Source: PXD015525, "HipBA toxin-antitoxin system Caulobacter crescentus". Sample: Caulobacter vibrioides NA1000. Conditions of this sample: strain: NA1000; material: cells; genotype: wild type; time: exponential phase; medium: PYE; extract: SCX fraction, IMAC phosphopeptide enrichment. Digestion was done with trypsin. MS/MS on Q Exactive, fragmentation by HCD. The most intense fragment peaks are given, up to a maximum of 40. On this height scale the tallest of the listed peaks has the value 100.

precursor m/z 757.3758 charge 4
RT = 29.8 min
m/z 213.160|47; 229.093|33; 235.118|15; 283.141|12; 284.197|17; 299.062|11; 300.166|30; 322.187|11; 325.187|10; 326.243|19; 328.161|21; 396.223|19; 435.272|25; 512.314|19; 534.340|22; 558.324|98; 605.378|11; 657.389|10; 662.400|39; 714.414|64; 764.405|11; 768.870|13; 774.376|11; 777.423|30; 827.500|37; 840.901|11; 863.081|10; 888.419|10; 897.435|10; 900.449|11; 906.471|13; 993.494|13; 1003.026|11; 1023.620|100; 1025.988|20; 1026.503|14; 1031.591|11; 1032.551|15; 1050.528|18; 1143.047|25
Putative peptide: GGNVLGLMPHPDRAFDADLGSEDGAVLFR (prob. 90%)
Mods: none | Error: +0.8 ppm | Explained intensity: 36% | Bonds covered: 13 of 28 | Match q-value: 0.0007
Assignments:
m/z 213.160|47 [?]; 229.093|33 [b3]; 235.118|15 [?]; 283.141|12 [?]; 284.197|17 [int. LGL]; 299.062|11 [?]; 300.166|30 [a4]; 322.187|11 [y2]; 325.187|10 [?]; 326.243|19 [?]; 328.161|21 [b4]; 396.223|19 [?]; 435.272|25 [y3]; 512.314|19 [?]; 534.340|22 [y4]; 558.324|98 [?]; 605.378|11 [y5]; 657.389|10 [?]; 662.400|39 [y6]; 714.414|64 [?]; 764.405|11 [?]; 768.870|13 [?]; 774.376|11 [?]; 777.423|30 [y7]; 827.500|37 [?]; 840.901|11 [?]; 863.081|10 [?]; 888.419|10 [?]; 897.435|10 [?]; 900.449|11 [y25³⁺]; 906.471|13 [y8]; 993.494|13 [y9]; 1003.026|11 [?]; 1023.620|100 [?]; 1025.988|20 [y19²⁺]; 1026.503|14 [?]; 1031.591|11 [?]; 1032.551|15 [?]; 1050.528|18 [y10]; 1143.047|25 [y21²⁺]
Looks chimeric with: VIIAGAGGAAHLPGMAASMTNLPVLGVPVQSK (4+, m/z 757.67): b2 = 213.160; b3 = 326.243; y5 = 558.324; y6 = 657.389; y7 = 714.414; y8 = 827.500; y10 = 1023.620